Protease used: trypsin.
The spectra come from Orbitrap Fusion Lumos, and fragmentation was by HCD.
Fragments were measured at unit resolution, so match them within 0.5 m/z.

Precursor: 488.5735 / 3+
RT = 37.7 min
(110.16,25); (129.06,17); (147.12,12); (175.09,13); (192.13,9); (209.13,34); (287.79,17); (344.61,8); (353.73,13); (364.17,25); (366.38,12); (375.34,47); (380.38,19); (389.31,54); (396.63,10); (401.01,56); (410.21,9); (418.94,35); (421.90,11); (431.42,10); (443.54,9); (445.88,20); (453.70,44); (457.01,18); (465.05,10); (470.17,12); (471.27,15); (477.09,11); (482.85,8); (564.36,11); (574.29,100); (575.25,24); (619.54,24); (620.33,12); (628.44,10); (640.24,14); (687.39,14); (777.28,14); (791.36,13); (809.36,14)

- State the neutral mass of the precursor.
  The value is 1462.699 Da, the product of (m/z − 1.00728) and 3.

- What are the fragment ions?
  y1	147.12
y3	364.17
y5	574.29
y5++	287.79
y6	687.39
y10++	564.36
y11++	628.44
y12+++	465.05
b2	209.13
b6	640.24
b7	777.28
b7++	389.31
b8++	445.88
y1-H2O	129.06
p-H2O+++	482.85
Imm-H	110.16
y5 13C	575.25

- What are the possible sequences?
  {"AHQSESHLPIGC[Carbamidomethyl]K": 0.99}